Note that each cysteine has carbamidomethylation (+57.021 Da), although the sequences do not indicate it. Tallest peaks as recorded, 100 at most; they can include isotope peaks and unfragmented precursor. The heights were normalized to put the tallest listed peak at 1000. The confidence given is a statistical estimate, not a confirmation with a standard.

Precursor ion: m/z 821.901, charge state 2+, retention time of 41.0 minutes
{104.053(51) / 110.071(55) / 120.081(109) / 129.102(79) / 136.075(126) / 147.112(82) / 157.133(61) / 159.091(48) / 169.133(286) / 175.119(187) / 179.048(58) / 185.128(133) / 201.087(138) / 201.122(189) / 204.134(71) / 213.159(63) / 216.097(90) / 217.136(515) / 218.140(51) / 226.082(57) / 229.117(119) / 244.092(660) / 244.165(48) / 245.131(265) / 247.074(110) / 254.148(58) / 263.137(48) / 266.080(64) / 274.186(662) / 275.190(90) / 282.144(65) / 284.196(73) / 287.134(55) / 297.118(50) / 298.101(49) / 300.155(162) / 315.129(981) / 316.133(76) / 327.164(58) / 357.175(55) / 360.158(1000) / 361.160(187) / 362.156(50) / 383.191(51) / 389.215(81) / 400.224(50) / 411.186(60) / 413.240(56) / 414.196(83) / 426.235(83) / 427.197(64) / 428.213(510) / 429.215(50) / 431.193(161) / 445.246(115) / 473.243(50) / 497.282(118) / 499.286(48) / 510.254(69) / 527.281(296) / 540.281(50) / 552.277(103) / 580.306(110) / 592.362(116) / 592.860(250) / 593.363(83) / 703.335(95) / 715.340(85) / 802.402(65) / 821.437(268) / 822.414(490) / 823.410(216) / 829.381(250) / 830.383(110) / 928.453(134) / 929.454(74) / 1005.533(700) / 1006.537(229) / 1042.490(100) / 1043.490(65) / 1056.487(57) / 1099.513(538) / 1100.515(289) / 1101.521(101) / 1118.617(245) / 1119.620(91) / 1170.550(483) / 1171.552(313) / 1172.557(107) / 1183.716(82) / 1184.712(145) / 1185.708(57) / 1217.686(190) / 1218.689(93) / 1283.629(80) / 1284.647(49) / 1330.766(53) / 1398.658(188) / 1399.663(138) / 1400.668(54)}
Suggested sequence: IMDIAGNVNYYDVR (very strong, 99%)
PTMs: none; Elemental formula: C72H111N19O23S; Share of listed intensity explained: 43%; Observed mass: 1641.787 Da; Stretches of unproven order: I1-M2
Annotation: 175.12 = y1 | 274.19 = y2 | 389.22 = y3 | 552.28 = y4 | 829.38 = y6 | 1042.49 = y8 | 1099.51 = y9 | 1170.55 = y10 | 1283.63 = y11 | 1398.66 = y12 | 245.13 = b2 | 360.16 = b3 | 473.24 = b4 | 715.34 = b7 | 928.45 = b9 | 217.14 = a2 | 445.25 = a4 | 300.16 = internal DIA | 357.18 = internal DIAG | 431.19 = internal MDIA | 104.05 = imm. M | 136.08 = imm. Y | 218.14 = a2 iso1 | 275.19 = y2 iso1 | 361.16 = b3 iso1 | 830.38 = y6 iso1 | 929.45 = b9 iso1 | 1043.49 = y8 iso1 | 1100.52 = y9 iso1 | 1101.52 = y9 iso2 | 1171.55 = y10 iso1 | 1172.56 = y10 iso2 | 1399.66 = y12 iso1 | 1400.67 = y12 iso2

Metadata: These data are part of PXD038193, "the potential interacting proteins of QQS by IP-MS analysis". Sample source (organism): Arabidopsis thaliana. The sample: material: anthers; time: flower stage 12-15; genotype: QQS overexpression (35S:QQS-Flag); extract: anti-FLAG immunoprecipitation. Protease: trypsin. Acquisition details: instrument LTQ, fragmentation HCD.